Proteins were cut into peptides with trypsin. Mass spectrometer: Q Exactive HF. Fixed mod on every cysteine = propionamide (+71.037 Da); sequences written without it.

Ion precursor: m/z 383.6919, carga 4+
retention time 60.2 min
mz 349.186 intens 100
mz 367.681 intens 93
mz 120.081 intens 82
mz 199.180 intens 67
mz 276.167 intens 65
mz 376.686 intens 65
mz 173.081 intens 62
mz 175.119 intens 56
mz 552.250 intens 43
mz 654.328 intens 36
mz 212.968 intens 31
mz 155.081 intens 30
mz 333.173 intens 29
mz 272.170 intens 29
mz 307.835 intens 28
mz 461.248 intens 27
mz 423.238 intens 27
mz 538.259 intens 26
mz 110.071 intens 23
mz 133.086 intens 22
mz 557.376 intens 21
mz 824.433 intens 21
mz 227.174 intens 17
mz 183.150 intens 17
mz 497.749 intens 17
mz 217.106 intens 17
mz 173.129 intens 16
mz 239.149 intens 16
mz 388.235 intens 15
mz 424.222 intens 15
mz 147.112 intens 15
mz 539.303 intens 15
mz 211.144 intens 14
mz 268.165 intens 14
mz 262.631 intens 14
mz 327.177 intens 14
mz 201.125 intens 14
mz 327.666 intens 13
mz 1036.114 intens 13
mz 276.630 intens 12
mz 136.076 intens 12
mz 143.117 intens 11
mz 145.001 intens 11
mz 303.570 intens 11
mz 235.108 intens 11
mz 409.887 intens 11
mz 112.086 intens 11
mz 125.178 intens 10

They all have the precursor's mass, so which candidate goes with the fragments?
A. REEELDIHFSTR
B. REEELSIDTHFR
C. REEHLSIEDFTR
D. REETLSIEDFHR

Which one? C, REEHLSIEDFTR.

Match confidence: 99%
Fragment ions: {"110.07": "imm H", "112.09": "imm R-NH3", "120.08": "imm F", "173.13": "int. LS-CO", "175.12": "y1", "201.13": "int. LS", "276.17": "y2", "276.63": "b4^2", "333.17": "b5^2", "367.68": "b6-H2O^2", "376.69": "b6^2", "423.24": "y3", "424.22": "b7-H2O^2", "497.75": "b8^2", "538.26": "y4", "552.25": "b4"}